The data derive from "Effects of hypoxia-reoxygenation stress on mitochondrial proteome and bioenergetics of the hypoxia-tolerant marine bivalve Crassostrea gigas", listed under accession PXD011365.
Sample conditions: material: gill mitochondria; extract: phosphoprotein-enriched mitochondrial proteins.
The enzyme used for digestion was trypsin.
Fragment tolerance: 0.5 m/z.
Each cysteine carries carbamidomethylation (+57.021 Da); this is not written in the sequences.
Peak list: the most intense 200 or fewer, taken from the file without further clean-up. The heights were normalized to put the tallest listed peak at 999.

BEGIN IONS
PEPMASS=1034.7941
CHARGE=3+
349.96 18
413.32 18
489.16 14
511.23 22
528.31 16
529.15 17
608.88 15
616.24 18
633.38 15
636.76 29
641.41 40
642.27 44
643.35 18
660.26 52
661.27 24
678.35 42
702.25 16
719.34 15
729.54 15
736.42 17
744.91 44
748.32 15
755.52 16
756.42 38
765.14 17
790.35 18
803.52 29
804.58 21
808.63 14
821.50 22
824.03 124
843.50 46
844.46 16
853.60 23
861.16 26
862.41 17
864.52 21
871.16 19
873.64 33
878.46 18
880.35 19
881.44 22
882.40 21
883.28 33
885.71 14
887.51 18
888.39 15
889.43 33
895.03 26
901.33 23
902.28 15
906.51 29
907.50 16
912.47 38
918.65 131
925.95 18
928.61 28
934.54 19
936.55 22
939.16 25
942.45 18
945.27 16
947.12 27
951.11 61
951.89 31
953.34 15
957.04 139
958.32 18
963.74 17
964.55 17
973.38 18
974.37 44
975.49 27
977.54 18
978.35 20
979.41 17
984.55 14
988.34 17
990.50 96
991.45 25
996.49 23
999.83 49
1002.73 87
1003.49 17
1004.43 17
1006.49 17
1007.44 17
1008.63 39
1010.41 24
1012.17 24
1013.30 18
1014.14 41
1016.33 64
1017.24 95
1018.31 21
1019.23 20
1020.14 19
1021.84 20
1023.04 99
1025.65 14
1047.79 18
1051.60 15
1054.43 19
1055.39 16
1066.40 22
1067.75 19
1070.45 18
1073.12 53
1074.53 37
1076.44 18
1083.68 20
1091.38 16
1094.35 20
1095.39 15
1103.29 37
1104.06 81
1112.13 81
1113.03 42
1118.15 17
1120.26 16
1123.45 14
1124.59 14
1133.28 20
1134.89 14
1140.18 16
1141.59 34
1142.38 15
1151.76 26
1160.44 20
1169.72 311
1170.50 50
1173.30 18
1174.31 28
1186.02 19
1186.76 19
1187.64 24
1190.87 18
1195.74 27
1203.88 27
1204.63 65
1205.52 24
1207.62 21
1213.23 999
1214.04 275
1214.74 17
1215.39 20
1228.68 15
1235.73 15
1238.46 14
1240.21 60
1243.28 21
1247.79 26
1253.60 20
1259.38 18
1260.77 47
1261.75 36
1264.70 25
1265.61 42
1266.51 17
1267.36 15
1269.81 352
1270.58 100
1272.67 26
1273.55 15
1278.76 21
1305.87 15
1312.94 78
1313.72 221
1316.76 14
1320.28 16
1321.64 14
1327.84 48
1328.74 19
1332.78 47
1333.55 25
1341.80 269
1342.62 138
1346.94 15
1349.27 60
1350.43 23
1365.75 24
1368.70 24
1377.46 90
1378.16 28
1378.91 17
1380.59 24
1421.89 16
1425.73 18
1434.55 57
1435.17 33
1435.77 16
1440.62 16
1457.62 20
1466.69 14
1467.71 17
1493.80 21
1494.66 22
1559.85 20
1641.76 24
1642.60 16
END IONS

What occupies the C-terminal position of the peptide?
Residue: arginine (R).

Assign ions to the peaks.
641.41 (y5) | 756.42 (y6) | 843.50 (y7) | 1141.59 (y10) | 1272.67 (y11) | 1559.85 (y14) | 824.03 (y15(2+)) | 947.12 (y17(2+)) | 1112.13 (y20(2+)) | 1169.72 (y21(2+)) | 1213.23 (y22(2+)) | 1269.81 (y23(2+)) | 1341.80 (y25(2+)) | 1377.46 (y26(2+)) | 918.65 (y26(3+)) | 957.04 (y27(3+)) | 678.35 (b7) | 1017.24 (b20(2+)) | 990.50 (y18(2+) or b10-18) | 844.46 (y7+i) | 1273.55 (y11+i)

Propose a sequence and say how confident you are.
SFDAGSLSDQDSFVSATDMANLSDLDTHR
Posterior probability: 0.99